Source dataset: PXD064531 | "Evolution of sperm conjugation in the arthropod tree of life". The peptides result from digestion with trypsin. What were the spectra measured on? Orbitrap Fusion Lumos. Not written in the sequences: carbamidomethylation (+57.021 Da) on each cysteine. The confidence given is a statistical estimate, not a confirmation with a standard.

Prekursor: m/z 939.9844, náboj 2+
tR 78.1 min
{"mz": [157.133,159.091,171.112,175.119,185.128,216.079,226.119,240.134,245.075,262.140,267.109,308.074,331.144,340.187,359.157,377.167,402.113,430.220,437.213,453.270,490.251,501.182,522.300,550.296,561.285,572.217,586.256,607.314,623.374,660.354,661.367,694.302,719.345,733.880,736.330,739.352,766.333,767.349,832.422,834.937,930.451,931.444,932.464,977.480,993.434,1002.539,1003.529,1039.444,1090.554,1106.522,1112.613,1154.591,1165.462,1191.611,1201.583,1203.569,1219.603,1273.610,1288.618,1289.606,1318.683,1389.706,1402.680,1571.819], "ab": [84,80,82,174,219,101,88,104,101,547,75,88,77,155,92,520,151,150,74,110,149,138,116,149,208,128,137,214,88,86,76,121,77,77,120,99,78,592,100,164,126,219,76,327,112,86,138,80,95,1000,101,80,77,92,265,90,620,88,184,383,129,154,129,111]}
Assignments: {"262.14": "y2", "377.17": "y3", "490.25": "y4", "561.29": "y5", "660.35": "y6", "1112.61": "y10", "733.88": "y13 2+", "185.13": "b2", "550.30": "b5", "607.31": "b6", "767.35": "b7", "977.48": "b9", "1106.52": "b10", "1219.60": "b11", "1318.68": "b12", "1389.71": "b13", "359.16": "y3-H2O", "1201.58": "b11-H2O", "157.13": "a2", "522.30": "a5", "739.35": "a7", "1191.61": "a11", "171.11": "internal AV", "267.11": "internal EH", "340.19": "internal PLE", "437.21": "internal AVEH", "453.27": "internal PLEI", "623.37": "internal PLEIVA"}
Call: IAVEHGCPLEIVAIN(deam)DK - 0.75; something else - 0.25